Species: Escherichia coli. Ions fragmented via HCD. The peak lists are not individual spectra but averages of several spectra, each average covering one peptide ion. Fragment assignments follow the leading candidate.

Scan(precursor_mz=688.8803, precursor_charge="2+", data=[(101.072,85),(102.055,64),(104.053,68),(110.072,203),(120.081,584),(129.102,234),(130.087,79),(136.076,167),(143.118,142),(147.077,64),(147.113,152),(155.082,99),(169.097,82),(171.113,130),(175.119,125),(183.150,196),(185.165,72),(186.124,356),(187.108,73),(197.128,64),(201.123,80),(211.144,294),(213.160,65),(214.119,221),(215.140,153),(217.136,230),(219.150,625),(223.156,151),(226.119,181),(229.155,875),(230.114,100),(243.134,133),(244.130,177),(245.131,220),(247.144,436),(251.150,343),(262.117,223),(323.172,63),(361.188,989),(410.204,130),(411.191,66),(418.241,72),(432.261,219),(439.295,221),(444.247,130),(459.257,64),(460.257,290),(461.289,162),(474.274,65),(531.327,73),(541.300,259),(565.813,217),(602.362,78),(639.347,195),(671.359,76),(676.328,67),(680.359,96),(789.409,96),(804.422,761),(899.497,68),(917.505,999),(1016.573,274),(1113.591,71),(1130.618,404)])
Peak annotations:
- 917.505: y8
- 361.188: b3
- 804.422: y7
- 219.150: a2
- 120.081: immonium F
- 247.144: b2
- 1130.618: y10
- 186.124: int NV-CO
- 460.257: b4
- 1016.573: y9
- 129.102: y1-H2O
- 262.117: int FN
- 214.119: int NV
- 432.261: a4
- 565.813: y10++
- 639.347: y11++
- 244.130: y2-H2O
- 147.113: y1
- 130.087: y1-NH3
- 602.362: y5
- 531.327: y4
- 185.165: int VI-CO
- 418.241: y3
- 1113.591: y10-NH3
- 899.497: y8-H2O
- 474.274: int FNVI
- 213.160: int VI
- 459.257: y8++
Suggested sequence: VFNVIDSALRDK (confidence 0.99)
Mods: none
Calculated monoisotopic mass: 1375.7460 Da
Explained intensity: 59%
Cleavages seen: 9 of 11